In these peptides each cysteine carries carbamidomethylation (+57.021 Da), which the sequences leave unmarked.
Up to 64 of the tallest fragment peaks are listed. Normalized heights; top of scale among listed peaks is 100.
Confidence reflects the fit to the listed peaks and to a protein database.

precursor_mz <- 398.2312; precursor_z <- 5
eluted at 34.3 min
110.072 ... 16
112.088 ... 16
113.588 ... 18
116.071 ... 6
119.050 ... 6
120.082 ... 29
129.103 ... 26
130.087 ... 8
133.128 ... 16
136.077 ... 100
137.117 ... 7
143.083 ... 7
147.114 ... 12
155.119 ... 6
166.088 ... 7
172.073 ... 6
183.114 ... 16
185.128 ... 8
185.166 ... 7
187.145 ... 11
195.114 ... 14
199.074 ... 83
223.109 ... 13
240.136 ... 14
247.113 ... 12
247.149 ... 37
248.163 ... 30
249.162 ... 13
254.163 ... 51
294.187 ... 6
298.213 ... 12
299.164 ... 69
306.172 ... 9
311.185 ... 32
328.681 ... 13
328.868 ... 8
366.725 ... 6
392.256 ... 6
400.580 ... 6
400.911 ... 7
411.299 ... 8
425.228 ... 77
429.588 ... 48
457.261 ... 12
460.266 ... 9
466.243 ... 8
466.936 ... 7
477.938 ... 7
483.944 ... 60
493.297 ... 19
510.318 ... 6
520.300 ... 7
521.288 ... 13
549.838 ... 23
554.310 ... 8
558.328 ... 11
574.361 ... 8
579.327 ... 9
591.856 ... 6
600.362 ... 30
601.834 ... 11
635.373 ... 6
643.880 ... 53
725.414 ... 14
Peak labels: 136.077 imm. Y | 425.228 b4 | 483.944 y12+++ | 643.880 b11++ | 254.163 b2 | 429.588 b11+++ | 311.185 b3 | 248.163 y2 | 600.362 y10++ | 129.103 y1-H2O | 549.838 y9++ | 493.297 y8++ | 112.088 imm. R-NH3 | 725.414 y12++ | 521.288 b5-NH3 | 147.114 y1 | 130.087 y1-NH3 | 520.300 b5-H2O | 400.911 y10+++ 13C | 510.318 int KRPQ | 591.856 y10-NH3++ | 172.073 int GN | 635.373 y11-NH3++ | 400.580 y10+++ | 116.071 y2-NH3++
Peptide: RPGNIYSTLKRPQVETK
ID confidence: 0.99
Modifications: none; Chemical formula: C87H147N27O26; Error: +9.3 ppm; Intensity explained: 54%; Backbone bonds with an ion: 10 of 16; From protein: Raftlin (RFTN1, Q14699); Taxon: Homo sapiens; Order not fixed by the main ion series: R1-P2, Y6-S7, K10-R11, P12-E15

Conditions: The sample was sourced from Homo sapiens. Experimental condition: extract: whole proteome; method: triplex SILAC (light/medium/heavy), basic reversed-phase fractionation, Q Exactive; silac mix: light DMSO, medium lenalidomide 1 uM, heavy lenalidomide 10 uM; fraction: 24. The protease here was trypsin. The experiment used HCD for fragmentation.